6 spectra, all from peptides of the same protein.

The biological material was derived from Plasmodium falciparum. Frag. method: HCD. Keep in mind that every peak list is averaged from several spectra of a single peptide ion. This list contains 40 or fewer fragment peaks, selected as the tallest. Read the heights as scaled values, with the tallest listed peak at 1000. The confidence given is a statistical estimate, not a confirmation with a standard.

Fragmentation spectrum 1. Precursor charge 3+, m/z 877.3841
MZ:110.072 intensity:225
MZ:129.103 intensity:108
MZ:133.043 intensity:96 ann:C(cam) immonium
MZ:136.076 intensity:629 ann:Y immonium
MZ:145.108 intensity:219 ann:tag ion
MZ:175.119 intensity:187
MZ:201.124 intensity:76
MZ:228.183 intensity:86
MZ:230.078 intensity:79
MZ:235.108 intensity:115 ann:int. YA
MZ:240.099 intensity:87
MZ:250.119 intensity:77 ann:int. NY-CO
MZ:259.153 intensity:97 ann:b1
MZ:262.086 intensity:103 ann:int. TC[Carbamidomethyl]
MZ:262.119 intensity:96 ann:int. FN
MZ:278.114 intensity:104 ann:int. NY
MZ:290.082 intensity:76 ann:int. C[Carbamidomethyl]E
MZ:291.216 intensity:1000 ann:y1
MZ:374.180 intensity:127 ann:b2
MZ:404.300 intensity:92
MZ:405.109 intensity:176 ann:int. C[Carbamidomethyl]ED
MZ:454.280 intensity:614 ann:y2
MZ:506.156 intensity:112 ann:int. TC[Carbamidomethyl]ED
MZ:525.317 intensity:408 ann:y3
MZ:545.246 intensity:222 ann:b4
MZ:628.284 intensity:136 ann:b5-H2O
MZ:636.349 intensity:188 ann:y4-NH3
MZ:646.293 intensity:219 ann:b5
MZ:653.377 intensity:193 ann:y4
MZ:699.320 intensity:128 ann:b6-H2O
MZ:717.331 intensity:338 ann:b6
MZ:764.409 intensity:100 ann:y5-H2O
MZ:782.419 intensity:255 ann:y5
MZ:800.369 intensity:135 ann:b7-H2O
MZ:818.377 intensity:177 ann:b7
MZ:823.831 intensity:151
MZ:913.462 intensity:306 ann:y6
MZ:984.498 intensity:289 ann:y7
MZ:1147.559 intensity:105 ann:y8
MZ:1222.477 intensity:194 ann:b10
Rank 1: [iTRAQ4plex]-NDGNTATC[Carbamidomethyl]EDFNYAMEQAYK[iTRAQ4plex]
Reliability: 99%

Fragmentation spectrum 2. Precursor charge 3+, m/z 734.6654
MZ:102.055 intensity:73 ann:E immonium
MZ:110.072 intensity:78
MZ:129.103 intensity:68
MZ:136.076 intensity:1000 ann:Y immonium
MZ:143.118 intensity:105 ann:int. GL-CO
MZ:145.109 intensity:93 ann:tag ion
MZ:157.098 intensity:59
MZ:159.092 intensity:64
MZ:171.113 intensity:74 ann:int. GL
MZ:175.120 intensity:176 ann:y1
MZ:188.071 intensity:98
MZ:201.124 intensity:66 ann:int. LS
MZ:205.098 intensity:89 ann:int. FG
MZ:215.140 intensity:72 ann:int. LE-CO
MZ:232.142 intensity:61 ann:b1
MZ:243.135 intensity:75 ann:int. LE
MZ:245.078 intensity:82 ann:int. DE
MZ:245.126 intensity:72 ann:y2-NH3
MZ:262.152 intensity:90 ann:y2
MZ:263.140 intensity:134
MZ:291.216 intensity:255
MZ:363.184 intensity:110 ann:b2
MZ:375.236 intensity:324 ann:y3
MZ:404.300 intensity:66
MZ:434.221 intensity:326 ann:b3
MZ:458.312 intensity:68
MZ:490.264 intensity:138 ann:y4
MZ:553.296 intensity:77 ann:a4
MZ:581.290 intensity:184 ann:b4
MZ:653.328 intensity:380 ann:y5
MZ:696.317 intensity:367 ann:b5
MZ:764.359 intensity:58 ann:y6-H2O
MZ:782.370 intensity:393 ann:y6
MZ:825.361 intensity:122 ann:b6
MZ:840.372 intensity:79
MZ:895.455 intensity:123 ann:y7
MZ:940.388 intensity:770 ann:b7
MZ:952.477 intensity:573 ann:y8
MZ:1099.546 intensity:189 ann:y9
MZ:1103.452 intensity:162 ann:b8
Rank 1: [iTRAQ4plex]-SMAFDEDYFGLEYDLSR
Reliability: 99%

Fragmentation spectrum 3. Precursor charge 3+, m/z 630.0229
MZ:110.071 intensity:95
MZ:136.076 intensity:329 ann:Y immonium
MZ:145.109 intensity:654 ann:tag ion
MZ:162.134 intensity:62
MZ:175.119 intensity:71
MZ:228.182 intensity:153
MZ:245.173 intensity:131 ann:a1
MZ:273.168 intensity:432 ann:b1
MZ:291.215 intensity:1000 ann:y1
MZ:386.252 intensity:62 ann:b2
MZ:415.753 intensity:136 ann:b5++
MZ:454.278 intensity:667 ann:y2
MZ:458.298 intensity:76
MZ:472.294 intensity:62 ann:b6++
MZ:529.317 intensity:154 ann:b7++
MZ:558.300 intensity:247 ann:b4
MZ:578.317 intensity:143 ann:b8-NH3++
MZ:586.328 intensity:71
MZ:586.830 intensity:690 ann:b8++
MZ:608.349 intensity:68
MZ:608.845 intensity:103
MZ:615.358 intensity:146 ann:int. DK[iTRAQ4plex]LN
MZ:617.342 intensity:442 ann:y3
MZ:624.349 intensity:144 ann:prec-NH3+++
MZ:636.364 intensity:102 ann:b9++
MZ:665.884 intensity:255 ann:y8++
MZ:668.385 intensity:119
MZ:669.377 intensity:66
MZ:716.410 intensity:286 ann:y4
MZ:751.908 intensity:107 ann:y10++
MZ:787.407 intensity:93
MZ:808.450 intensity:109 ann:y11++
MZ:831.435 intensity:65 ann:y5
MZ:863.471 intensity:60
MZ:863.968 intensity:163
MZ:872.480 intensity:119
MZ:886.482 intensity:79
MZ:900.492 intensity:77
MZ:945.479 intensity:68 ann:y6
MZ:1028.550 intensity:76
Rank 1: [iTRAQ4plex]-QIGDK[iTRAQ4plex]LNDVYYK[iTRAQ4plex]
Reliability: 99%

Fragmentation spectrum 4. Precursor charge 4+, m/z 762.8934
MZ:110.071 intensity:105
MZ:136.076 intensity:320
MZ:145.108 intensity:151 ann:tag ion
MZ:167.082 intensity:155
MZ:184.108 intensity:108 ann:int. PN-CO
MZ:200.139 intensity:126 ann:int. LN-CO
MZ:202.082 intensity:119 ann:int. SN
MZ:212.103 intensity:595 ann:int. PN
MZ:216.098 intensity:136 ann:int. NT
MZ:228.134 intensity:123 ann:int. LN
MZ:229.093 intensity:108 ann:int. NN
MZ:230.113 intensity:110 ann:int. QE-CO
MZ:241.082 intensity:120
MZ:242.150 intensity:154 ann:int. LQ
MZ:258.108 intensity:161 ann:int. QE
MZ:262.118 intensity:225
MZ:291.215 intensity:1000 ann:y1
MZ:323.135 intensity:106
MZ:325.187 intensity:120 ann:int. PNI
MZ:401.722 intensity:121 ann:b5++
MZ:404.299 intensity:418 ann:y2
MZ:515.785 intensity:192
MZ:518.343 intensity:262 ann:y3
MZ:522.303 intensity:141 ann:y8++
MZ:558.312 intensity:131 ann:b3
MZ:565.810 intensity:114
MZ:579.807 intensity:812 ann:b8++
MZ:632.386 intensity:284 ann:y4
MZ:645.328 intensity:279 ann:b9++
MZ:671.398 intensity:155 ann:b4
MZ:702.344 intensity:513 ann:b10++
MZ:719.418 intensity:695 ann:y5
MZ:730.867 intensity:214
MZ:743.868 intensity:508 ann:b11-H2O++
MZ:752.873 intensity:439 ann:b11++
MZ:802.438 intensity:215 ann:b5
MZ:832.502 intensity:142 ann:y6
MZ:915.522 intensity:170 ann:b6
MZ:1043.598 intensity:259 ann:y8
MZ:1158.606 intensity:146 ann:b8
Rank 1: [iTRAQ4plex]-RQELMLNEMNTMLQEPNISNNLK[iTRAQ4plex]
Reliability: 99%

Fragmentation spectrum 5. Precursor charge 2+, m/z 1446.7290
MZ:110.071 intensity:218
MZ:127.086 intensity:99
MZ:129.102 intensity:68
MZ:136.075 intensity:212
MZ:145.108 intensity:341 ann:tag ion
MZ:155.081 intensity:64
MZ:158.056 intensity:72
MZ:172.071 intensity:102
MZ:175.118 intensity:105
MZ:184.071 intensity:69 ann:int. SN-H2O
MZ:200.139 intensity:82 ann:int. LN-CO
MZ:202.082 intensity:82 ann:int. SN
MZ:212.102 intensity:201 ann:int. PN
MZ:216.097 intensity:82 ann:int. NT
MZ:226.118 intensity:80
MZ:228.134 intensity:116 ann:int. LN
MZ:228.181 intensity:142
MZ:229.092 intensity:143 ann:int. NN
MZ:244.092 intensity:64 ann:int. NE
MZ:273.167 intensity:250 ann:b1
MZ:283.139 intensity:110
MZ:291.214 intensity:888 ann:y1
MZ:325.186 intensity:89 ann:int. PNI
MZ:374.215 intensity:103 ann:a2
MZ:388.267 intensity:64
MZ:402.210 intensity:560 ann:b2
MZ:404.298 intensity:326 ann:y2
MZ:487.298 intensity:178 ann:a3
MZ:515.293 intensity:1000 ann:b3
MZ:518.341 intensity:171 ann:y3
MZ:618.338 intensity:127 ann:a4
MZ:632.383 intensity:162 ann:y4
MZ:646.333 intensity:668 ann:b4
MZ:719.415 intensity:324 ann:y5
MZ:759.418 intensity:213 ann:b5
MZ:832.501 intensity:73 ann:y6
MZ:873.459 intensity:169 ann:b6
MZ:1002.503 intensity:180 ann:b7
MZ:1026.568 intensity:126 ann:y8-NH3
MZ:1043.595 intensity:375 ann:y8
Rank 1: [iTRAQ4plex]-QELMLNEMNTMLQEPNISNNLK[iTRAQ4plex]
Reliability: 99%

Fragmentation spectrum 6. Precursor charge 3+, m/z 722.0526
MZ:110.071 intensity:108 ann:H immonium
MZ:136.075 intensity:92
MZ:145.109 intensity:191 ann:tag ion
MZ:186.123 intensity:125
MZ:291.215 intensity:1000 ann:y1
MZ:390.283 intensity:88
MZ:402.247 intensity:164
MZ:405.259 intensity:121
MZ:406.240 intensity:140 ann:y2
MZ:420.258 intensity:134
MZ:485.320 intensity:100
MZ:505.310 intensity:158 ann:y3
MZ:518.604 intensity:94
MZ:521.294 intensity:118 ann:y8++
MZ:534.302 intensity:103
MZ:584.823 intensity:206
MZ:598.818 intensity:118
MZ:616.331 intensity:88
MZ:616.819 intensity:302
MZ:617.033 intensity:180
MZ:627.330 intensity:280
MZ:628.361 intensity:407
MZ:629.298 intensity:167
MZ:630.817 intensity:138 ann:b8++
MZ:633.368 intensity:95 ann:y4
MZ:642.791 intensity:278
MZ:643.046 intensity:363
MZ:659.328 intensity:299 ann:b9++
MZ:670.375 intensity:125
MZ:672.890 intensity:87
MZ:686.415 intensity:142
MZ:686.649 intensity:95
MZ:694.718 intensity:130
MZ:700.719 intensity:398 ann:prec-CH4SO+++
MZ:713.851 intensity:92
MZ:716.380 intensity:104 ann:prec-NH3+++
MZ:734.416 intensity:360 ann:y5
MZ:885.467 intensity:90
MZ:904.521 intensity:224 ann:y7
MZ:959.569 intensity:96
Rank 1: [iTRAQ4plex]-M[Oxidation]K[iTRAQ4plex]PFEEGHGITQVDK[iTRAQ4plex]
Reliability: 99%

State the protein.
Aminopeptidase N (M1AAP, O96935).

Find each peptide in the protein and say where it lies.
MKPFEEGHGITQVDK (145-159), SMAFDEDYFGLEYDLSR (432-448), NDGNTATCEDFNYAMEQAYK (610-629), QIGDKLNDVYYK (855-866), RQELMLNEMNTMLQEPNISNNLK (1053-1075), QELMLNEMNTMLQEPNISNNLK (1054-1075).

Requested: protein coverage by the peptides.
The sequence coverage is 87 of 1085 residues, equal to 8%.